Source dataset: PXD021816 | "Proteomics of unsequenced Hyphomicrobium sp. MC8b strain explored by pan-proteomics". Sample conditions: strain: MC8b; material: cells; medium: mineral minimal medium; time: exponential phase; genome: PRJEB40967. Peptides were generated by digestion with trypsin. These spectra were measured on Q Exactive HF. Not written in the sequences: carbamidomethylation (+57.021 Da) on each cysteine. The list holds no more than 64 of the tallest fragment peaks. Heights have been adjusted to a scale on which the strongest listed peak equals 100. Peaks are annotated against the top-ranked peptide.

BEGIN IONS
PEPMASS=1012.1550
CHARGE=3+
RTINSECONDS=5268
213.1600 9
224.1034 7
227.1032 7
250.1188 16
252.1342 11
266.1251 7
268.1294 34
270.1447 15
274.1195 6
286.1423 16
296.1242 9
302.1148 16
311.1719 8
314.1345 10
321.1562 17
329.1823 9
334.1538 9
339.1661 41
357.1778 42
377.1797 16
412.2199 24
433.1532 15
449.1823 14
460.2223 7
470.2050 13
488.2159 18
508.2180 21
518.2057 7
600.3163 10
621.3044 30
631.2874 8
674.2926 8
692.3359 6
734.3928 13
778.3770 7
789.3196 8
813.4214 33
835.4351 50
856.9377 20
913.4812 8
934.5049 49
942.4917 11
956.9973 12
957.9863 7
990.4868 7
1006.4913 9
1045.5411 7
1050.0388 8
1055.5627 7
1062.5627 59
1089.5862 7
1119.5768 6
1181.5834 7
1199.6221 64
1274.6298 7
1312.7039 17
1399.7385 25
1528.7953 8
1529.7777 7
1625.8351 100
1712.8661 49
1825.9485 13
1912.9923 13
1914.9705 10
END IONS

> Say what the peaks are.
m/z 377.1797: y3 +SDR
m/z 508.2180: y4 +M
m/z 621.3044: y5 +L
m/z 734.3928: y6 +I
m/z 835.4351: y7 +T
m/z 934.5049: y8 +V
m/z 1062.5627: y9 +Q
m/z 1199.6221: y10 +H
m/z 600.3163: y10++
m/z 1312.7039: y11 +L
m/z 1399.7385: y12 +S
m/z 1528.7953: y13 +E
m/z 1625.8351: y14 +P
m/z 813.4214: y14++
m/z 1712.8661: y15 +S
m/z 856.9377: y15++
m/z 1825.9485: y16 +L
m/z 913.4812: y16++
m/z 1912.9923: y17 +S
m/z 956.9973: y17++
m/z 1050.0388: y18++ +W
m/z 286.1423: b3 +SPT
m/z 357.1778: b4 +A
m/z 488.2159: b5 +M
m/z 674.2926: b6 +W
m/z 789.3196: b7 +D
m/z 1045.5411: y9-NH3
m/z 268.1294: b3-H2O
m/z 339.1661: b4-H2O
m/z 470.2050: b5-H2O
m/z 329.1823: a4
m/z 460.2223: a5
m/z 1006.4913: precursor-NH3+++
m/z 227.1032: internal PE
m/z 252.1342: internal PTA-H2O
m/z 266.1251: internal HQ
m/z 270.1447: internal PTA
m/z 274.1195: internal WS
m/z 296.1242: internal SPE-H2O
m/z 302.1148: internal WD
m/z 314.1345: internal SPE
m/z 334.1538: internal FW
m/z 433.1532: internal MWD
m/z 449.1823: internal WDF
m/z 692.3359: internal PESLHQ

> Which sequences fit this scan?
SPTAMWDFWSLSPESLHQVTILMSDR
Estimated confidence: secure
Also possible: -

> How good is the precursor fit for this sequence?
Computed m/z 1012.1528, giving +2.2 ppm error.

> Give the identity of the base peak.
The ion observed at m/z 1625.8351 is y14. It represents the last 14 residues (PESLHQVTILMSDR), charge 1+.

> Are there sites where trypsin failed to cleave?
Missed cleavages: none.

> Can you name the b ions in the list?
b3, b4, b5, b6 and b7.